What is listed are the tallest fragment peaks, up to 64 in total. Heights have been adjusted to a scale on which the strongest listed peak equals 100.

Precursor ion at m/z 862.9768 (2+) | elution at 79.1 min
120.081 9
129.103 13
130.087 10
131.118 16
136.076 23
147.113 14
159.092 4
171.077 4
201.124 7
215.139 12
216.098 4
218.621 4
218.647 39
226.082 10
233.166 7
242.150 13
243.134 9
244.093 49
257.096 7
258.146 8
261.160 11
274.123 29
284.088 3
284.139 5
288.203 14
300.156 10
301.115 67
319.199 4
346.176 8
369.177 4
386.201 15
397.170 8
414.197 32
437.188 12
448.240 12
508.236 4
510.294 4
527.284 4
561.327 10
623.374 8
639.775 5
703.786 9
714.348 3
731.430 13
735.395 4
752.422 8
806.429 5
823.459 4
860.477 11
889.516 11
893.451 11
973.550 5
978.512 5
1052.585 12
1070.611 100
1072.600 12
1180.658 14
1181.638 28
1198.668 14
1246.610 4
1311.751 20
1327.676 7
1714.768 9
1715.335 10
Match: NEGLLQPLEGLIEATK
Reliability: very strong, 99%
PTMs: none | Theoretical neutral mass: 1723.9356 Da | Explained intensity: 61% | Bond coverage: 12 of 15 | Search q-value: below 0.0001 | From protein: Leucine-rich PPR motif-containing protein, mitochondrial (bsf, Q9VJ86) | Precursor neutral mass: 1723.939 Da | Order not shown by the fragments: N1-E2, G10-L11, A14-T15
Peak labels:
- y1-H2O, 129.103
- y1-NH3, 130.087
- y1, 147.113
- int(LE-CO), 215.139
- a2, 216.098
- b2-H2O, 226.082
- int(LQ), 242.150
- int(LE), 243.134
- b2, 244.093
- b3-NH3, 284.088
- int(EGL), 300.156
- b3, 301.115
- y3, 319.199
- a4, 386.201
- b4-NH3, 397.170
- b4, 414.197
- y4, 448.240
- int(PLEGL), 510.294
- b5, 527.284
- y5, 561.327
- int(PLEGLI), 623.374
- y7, 731.430
- y8, 860.477
- y9, 973.550
- y10, 1070.611
- y11-H2O, 1180.658
- y11-NH3, 1181.638
- y11, 1198.668
- y12, 1311.751

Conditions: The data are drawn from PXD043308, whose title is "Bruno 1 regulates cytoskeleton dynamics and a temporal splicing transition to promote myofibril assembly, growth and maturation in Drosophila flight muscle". The sample comes from Drosophila melanogaster. The study examines how the CELF family RNA-binding protein Bruno 1 (Bru1) controls myofibril assembly, growth and maturation and a developmental splicing transition in Drosophila indirect flight muscle. Whole-proteome label-free mass spectrometry compared control (w1118) and bru1 mutant (bru1M2) flight muscle at 72 h after puparium formation and in 1-day adults, with 4 biological replicates per genotype, alongside mRNA-Seq. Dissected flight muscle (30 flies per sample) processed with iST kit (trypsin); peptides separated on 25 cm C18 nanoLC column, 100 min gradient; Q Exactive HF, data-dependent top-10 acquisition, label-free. Recorded for this sample: material: flight muscle. The proteins had been digested by trypsin. Data were collected with HCD fragmentation on Q Exactive HF.